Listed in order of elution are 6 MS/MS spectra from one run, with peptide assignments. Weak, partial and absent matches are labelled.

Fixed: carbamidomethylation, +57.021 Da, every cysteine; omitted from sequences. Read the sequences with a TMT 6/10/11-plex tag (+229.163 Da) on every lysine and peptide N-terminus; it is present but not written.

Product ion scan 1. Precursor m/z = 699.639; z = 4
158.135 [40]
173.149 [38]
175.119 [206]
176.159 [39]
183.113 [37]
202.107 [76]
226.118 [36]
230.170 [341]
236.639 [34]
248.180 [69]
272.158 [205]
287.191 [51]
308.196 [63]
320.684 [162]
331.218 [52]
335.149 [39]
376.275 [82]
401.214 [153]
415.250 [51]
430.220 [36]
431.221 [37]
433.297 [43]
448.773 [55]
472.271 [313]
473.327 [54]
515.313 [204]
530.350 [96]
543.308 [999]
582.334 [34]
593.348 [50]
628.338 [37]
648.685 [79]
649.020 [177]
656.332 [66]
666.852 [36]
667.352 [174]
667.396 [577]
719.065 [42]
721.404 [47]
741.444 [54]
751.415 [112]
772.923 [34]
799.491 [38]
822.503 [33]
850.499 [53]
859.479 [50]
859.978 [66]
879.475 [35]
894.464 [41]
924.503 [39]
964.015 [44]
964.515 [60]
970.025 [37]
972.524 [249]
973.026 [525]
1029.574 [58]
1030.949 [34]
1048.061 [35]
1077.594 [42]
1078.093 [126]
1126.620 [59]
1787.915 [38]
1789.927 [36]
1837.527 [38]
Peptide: GQGAPPLPESEKEKQEPER isolated at M+2 0.99
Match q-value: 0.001
Taxon: Mus musculus
Fragment annotation:
175.119	y1
226.118	GAP internal
230.170	cleaved tag
287.191	b1
308.196	PPL internal
401.214	y3
415.250	b2
472.271	b3
515.313	a4
543.308	b4
648.685	y12+++
649.020	y12+++ 13C
822.503	a7
850.499	b7
859.479	y10++
859.978	y10++ 13C
964.015	y12-NH3++
964.515	y12-NH3++ 13C
972.524	y12++
973.026	y12++ 13C
1077.594	y14++
1078.093	y14++ 13C

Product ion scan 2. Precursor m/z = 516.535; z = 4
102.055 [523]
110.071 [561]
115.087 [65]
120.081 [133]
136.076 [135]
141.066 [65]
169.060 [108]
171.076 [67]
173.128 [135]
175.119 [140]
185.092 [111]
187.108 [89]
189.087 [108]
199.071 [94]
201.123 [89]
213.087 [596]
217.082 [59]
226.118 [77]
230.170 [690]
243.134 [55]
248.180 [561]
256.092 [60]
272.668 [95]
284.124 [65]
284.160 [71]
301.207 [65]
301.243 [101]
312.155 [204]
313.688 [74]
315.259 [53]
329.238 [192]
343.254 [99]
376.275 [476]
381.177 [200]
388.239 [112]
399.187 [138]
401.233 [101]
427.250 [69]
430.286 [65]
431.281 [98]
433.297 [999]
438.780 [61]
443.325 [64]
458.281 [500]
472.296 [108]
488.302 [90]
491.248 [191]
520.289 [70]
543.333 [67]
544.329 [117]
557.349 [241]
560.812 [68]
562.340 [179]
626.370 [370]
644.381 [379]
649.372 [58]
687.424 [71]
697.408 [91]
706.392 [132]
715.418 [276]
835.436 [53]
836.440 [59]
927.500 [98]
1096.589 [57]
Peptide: VEVSAPDVSIEGSEGK isolated at M+2 0.99
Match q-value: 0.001
Taxon: Mus musculus
Fragment annotation:
102.055	immonium E
230.170	cleaved tag
272.668	y3-H2O++
284.124	APD internal
301.243	a1
312.155	PDV internal
329.238	b1
376.275	y1
399.187	PDVS internal
430.286	a2
433.297	y2
458.281	b2
544.329	y3-H2O
557.349	b3
562.340	y3
626.370	b4-H2O
644.381	b4
649.372	y4
687.424	a5
697.408	b5-H2O
706.392	y5
715.418	b5
835.436	y6
836.440	y6 13C
927.500	b7

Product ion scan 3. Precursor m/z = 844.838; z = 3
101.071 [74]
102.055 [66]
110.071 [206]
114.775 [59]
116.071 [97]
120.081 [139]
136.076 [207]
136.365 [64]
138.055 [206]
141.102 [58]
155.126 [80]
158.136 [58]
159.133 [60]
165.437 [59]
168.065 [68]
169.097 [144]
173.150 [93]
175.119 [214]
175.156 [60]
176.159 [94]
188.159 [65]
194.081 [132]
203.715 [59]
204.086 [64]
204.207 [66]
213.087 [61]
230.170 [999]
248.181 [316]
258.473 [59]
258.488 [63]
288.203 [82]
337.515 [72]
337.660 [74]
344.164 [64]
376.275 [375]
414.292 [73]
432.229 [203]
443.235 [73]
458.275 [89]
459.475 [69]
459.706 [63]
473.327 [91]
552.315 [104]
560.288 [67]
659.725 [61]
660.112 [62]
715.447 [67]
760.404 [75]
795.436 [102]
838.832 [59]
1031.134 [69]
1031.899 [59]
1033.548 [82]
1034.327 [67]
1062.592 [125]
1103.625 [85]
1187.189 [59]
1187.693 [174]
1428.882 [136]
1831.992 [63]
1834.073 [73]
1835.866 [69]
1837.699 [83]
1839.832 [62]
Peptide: SDQWKPLNLEEKK isolated at M+1 0.60
Fragment annotation:
101.071	immonium Q
102.055	immonium E
230.170	cleaved tag
376.275	y1
432.229	b2
552.315	b5++
560.288	b3
838.832	precursor-NH3+++
1103.625	b5
1428.882	y8

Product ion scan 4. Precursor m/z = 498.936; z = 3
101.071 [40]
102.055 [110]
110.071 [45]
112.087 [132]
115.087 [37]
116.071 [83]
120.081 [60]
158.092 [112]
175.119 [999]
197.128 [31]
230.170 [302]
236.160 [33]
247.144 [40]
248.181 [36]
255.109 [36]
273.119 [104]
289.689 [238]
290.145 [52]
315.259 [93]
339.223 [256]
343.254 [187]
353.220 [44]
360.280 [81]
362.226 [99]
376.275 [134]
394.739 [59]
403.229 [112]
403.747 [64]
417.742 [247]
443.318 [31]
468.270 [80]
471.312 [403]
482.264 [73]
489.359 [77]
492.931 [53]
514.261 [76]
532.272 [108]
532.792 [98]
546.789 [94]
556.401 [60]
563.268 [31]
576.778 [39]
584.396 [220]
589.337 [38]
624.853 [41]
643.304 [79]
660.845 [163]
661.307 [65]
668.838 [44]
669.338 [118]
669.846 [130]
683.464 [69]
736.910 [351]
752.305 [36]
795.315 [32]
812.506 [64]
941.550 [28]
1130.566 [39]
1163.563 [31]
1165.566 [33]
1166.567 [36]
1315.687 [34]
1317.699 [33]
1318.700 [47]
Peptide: IQLVEEELDR plus a sodium ion in place of a proton (+21.982 Da), site not determined 0.90
Fragment annotation:
101.071	immonium Q
102.055	immonium E
112.087	immonium R-NH3
158.092	y1-NH3
175.119	y1
230.170	cleaved tag
273.119	y2-NH3
290.145	y2
315.259	a1
343.254	b1
403.229	y3
443.318	a2
471.312	b2
492.931	precursor-H2O+++
514.261	y4-H2O
532.272	y4
556.401	a3
576.778	y9++
584.396	b3
643.304	y5-H2O
683.464	b4
795.315	y6-NH3

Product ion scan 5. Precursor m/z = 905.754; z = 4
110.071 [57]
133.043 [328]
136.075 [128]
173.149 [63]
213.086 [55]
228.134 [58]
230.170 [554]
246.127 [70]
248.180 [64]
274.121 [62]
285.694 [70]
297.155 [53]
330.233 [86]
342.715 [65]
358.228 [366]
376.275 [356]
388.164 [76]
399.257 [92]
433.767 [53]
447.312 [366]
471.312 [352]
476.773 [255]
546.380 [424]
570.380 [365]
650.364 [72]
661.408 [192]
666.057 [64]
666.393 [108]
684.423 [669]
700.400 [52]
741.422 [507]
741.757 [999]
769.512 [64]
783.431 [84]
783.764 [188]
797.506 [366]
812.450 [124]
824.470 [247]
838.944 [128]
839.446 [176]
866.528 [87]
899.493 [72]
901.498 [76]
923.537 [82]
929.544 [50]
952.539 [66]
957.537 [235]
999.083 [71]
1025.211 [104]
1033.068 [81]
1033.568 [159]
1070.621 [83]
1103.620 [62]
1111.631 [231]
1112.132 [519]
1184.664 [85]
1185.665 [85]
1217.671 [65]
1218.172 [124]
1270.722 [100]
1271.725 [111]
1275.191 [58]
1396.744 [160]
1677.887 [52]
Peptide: QLVNICINPDPEKRPDIAYVYDVAK isolated at M+2 0.99
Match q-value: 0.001
Taxon: Mus musculus
Fragment annotation:
133.043	immonium C(cam)
136.075	immonium Y
213.086	PD internal
228.134	NI internal
230.170	cleaved tag
246.127	IC-CO internal
274.121	IC internal
330.233	a1
358.228	b1
376.275	y1
388.164	NIC internal
447.312	y2
471.312	b2
546.380	y3
570.380	b3
661.408	y4
666.057	y13+++
666.393	y13+++ 13C
684.423	b4
741.422	y15+++
741.757	y15+++ 13C
769.512	a5
783.431	b16+++
783.764	b16+++ 13C
797.506	b5
824.470	y5
923.537	y6
929.544	a6
952.539	PDPEKR internal
957.537	b6
1070.621	b7
1111.631	y15++
1112.132	y15++ 13C
1184.664	b8
1185.665	b8 13C
1217.671	y17++
1218.172	y17++ 13C
1270.722	y9
1271.725	y9 13C
1396.744	b10

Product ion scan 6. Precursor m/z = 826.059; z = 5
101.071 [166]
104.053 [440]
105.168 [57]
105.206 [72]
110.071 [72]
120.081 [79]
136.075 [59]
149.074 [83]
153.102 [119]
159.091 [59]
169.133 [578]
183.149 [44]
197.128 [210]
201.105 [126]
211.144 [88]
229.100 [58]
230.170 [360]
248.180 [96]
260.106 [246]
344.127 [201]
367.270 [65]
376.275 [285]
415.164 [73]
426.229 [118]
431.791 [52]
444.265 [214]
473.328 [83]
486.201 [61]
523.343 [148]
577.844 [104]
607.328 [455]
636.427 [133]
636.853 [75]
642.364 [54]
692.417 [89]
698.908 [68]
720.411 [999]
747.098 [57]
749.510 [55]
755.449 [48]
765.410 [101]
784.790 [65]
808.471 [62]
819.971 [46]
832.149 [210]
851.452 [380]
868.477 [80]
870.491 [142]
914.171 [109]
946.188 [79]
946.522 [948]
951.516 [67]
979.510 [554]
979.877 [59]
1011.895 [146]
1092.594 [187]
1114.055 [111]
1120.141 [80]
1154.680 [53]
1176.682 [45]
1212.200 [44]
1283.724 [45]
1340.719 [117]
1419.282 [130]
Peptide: VDYIMQLPVPMDAALNKEELLEYEEKK isolated at M+1 0.99
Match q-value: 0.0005
Taxon: Mus musculus
Fragment annotation:
101.071	immonium Q
104.053	immonium M
136.075	immonium Y
169.133	PV-CO internal
183.149	LP-CO internal
197.128	PV internal
201.105	PM-CO internal
211.144	LP internal
229.100	PM internal
230.170	cleaved tag
260.106	MQ internal
344.127	PMD internal
367.270	y2++
376.275	y1
415.164	PMDA internal
431.791	y3++
444.265	b2
486.201	PMDAA internal
577.844	y5++
607.328	b3
642.364	y6++
692.417	a4
698.908	y7++
720.411	b4
747.098	y12+++
755.449	y8++
784.790	y13+++
808.471	y14+++
819.971	y9++
832.149	y15+++
851.452	b5
870.491	y16+++
914.171	y17+++
946.522	y18+++
951.516	a6
979.510	b6
1011.895	y20+++
1092.594	b7
1120.141	y12++
1154.680	y5
1176.682	y13++
1212.200	y14++
1283.724	y6
1419.282	y18++

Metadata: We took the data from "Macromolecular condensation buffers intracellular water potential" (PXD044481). The sample was prepared from Mus musculus. Recorded for this sample: material: primary lung fibroblasts; tmt channels: control, hypoosmotic, hyperosmotic, low temperature, high temperature (duplicates) mixed in one run. Enzyme used for proteolysis: trypsin. Instrument and fragmentation method: Q Exactive, HCD.